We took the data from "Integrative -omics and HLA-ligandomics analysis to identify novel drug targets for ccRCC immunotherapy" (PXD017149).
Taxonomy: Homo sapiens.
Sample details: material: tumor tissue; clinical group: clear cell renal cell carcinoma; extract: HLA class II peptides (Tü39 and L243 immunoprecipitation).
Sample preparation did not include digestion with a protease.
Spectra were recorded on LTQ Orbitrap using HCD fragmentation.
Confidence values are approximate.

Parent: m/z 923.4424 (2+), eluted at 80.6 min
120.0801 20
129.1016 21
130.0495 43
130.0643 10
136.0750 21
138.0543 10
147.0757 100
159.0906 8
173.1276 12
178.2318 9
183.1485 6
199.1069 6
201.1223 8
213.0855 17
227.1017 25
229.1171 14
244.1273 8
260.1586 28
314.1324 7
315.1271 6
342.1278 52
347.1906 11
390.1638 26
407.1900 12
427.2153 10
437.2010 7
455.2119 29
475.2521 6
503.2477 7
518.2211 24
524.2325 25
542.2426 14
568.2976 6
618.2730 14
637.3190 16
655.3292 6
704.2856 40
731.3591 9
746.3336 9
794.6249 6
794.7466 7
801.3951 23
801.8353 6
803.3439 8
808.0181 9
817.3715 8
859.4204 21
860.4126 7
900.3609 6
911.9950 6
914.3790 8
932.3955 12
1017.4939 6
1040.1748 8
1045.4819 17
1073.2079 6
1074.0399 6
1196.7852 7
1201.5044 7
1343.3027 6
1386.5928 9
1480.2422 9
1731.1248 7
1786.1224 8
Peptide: IDLPEYQGEPDEISIQ (prob. 0.99)
Molecular formula: C81H124N18O31; Precursor error: +1.2 ppm; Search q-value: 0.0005; Residues the ladder does not order: I1-D2, L3-E5, G8-E9, P10-E12
Explained peaks: {"147.0757": "y1", "260.1586": "y2", "347.1906": "y3", "801.3951": "y7", "229.1171": "b2", "568.2976": "b5", "731.3591": "b6", "859.4204": "b7", "1045.4819": "b9", "1386.5928": "b12", "130.0495": "y1-NH3", "201.1223": "a2", "315.1271": "internal QGE", "342.1278": "internal EPD", "390.1638": "internal PEY", "455.2119": "internal DLPE", "503.2477": "internal LPEY", "518.2211": "internal PEYQ", "542.2426": "internal PDEIS", "655.3292": "internal PDEISI", "704.2856": "internal PEYQGE", "136.0750": "Y immonium"}